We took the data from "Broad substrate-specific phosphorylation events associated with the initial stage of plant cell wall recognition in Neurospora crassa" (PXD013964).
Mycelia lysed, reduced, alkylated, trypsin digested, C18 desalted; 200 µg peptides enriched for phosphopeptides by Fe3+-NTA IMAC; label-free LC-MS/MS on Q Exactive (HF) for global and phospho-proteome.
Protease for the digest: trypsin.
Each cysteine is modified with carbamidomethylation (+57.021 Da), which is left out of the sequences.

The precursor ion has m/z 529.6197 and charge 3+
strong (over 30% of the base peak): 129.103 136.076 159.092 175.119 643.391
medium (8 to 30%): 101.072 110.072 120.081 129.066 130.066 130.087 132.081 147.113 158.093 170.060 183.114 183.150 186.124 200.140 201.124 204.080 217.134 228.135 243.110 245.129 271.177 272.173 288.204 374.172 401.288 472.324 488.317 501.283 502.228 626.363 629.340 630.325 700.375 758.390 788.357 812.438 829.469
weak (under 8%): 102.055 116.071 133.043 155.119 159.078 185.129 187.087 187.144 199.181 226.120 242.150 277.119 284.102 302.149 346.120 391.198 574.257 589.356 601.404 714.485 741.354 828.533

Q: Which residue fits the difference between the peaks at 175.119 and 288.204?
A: The peaks are 113.085 apart, matching leucine or isoleucine (L/I) with residue mass 113.084.

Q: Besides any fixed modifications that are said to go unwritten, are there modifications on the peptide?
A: No, there is none to report.

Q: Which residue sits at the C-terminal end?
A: Arginine [R].

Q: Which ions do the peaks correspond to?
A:
175.119  y1+
288.204  y2+
401.288  y3+
472.324  y4+
643.391  y6+
829.469  y7+
129.066  b2+
501.283  b5+
630.325  b6+
758.390  b7+
158.093  y1-NH3+
271.177  y2-NH3+
626.363  y6-NH3+
812.438  y7-NH3+
120.081  b3-H2O++
741.354  b7-NH3+
101.072  a2+
185.129  internal-AL
186.124  internal-GK
217.134  internal-PF-CO
242.150  internal-GAL
243.110  internal-NGA
245.129  internal-PF
277.119  internal-FE
374.172  internal-PFE
502.228  internal-PFEQ
102.055  imm E
159.092  imm W

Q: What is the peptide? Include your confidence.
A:
1. AGKPFEQWNGALLR (0.99)

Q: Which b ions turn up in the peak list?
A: b2, b5, b6 and b7.

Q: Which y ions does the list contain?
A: y1, y2, y3, y4, y6 and y7.

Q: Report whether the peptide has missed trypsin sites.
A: Zero missed sites.